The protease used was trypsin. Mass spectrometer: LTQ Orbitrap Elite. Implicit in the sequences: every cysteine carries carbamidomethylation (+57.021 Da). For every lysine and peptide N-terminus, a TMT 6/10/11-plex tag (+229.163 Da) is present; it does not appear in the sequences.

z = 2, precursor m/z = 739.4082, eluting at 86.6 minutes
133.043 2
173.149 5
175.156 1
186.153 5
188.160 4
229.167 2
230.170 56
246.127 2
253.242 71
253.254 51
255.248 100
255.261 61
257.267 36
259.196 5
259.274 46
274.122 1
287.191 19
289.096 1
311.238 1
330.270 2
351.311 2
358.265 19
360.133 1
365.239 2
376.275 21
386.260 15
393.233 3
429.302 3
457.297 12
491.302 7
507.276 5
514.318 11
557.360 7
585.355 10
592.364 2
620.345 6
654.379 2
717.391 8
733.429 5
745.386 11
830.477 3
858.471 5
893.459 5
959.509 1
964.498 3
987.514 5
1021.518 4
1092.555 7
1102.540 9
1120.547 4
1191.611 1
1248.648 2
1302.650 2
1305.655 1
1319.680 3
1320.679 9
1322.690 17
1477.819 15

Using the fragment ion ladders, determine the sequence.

Since the precursor at m/z 739.4082 has charge 2+, its neutral mass is 1476.802 Da.

y series, C-terminal end first, starting from the mass of water plus a proton (19.018):
y1 376.275: +357.257 = K(+229.16)
y2 491.302: +115.027 = D
y3 620.345: +129.043 = E
y4 733.429: +113.084 = L/I
y5 893.459: +160.030 = C(+57.02)
y6 964.498: +71.039 = A
y7 1021.518: +57.020 = G
y8 1092.555: +71.037 = A
Step from the final y ion to the whole peptide (MH+): 385.25 = tentatively R, or G + V, after taking off the terminal +229.16, order unknown

For the b series, read from the N-terminus and start from a proton (1.007):
b1 287.191: +286.184 = G with the terminal +229.16
b2 386.260: +99.069 = V
b3 457.297: +71.037 = A
b4 514.318: +57.021 = G
b5 585.355: +71.037 = A
b6 745.386: +160.031 = C(+57.02)
b7 858.471: +113.085 = L/I
b8 987.514: +129.043 = E
b9 1102.540: +115.026 = D
Delta mass, final b ion to full peptide (MH+ minus water): 357.26 = K(+229.16)

GVAGACLEDK is the matched peptide, and its calculated mass is 1476.801 Da. Caveat: nothing in these steps tells L from I.

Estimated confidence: secure, 99%
Fragment assignments: 376.275 y1+, 491.302 y2+, 620.345 y3+, 733.429 y4+, 893.459 y5+, 964.498 y6+, 1021.518 y7+, 1092.555 y8+, 287.191 b1+, 386.260 b2+, 457.297 b3+, 514.318 b4+, 585.355 b5+, 745.386 b6+, 858.471 b7+, 987.514 b8+, 1102.540 b9+, 259.196 a1+, 358.265 a2+, 429.302 a3+, 557.360 a5+, 717.391 a6+, 830.477 a7+, 289.096 int(GAC), 360.133 int(AGAC), 133.043 immonium C(cam), 230.170 intact tag